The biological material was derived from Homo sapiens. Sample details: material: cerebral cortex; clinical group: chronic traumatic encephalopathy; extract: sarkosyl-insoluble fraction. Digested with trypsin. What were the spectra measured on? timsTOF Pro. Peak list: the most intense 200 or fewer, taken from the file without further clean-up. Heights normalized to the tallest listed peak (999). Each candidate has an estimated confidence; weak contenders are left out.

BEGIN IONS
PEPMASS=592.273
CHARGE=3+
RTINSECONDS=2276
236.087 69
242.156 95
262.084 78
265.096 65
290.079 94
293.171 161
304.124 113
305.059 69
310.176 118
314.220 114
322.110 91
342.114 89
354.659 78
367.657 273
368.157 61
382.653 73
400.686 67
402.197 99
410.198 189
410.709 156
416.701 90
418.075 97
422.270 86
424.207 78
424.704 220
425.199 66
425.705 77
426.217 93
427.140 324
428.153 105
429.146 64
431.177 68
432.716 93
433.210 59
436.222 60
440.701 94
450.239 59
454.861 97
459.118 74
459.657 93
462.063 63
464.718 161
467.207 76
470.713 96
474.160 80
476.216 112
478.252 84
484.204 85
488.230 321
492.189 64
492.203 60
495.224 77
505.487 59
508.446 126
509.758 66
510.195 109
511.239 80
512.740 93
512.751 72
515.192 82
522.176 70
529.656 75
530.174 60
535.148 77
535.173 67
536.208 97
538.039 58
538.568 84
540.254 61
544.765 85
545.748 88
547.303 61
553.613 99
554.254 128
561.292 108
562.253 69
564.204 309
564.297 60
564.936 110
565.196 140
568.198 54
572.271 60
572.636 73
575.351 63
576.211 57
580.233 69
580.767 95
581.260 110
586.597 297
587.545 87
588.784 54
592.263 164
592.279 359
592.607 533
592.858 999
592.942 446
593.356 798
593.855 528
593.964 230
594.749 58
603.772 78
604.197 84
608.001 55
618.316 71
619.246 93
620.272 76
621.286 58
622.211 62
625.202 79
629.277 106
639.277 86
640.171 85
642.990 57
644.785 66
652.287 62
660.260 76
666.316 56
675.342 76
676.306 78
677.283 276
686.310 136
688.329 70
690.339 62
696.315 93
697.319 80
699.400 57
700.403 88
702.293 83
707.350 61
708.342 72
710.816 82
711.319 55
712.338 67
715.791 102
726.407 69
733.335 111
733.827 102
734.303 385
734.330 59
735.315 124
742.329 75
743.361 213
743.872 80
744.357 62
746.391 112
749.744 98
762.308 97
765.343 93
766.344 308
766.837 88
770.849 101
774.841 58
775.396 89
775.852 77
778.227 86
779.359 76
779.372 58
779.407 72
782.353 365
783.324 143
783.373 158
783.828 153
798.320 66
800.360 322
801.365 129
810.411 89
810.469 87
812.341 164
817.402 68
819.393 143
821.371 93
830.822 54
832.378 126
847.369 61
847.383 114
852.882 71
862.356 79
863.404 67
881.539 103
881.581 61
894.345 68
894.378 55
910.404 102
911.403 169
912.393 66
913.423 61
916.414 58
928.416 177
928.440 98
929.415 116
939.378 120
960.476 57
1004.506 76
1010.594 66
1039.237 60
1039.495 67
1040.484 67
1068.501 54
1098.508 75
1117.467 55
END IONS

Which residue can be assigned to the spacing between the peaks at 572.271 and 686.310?
The peaks are 114.039 apart, matching asparagine (N) with residue mass 114.043.

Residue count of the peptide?
14 residues in total.

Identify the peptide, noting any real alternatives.
1. DC[Propionamide]HHLGIQNNFDYK, probability 99%

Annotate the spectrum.
310.18: y2
425.20: y3
572.27: y4
686.31: y5
800.36: y6
400.69: y6++
928.42: y7
464.72: y7++
1098.51: y9
743.36: y12++
290.08: b2
427.14: b3
564.20: b4
677.28: b5
734.30: b6
367.66: b6++
847.38: b7
488.23: b8++
554.25: y4-H2O
782.35: y6-H2O
783.32: y6-NH3
910.40: y7-H2O
911.40: y7-NH3
512.74: y8-NH3++
666.32: y11-NH3++
821.37: y13-H2O++
262.08: a2
536.21: a4
819.39: a7
586.60: parent-NH3+++
562.25: C[Propionamide]HHL internal
368.16: b6++ M+1
801.37: y6 M+1
929.42: y7 M+1

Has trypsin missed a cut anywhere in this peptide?
Zero missed sites.

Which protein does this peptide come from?
Deoxynucleoside triphosphate triphosphohydrolase SAMHD1 (SAMHD1, Q9Y3Z3), residues 319 to 332.

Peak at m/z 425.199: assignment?
At m/z 425.199: y3, corresponding to the last 3 residues (DYK), charge 1+.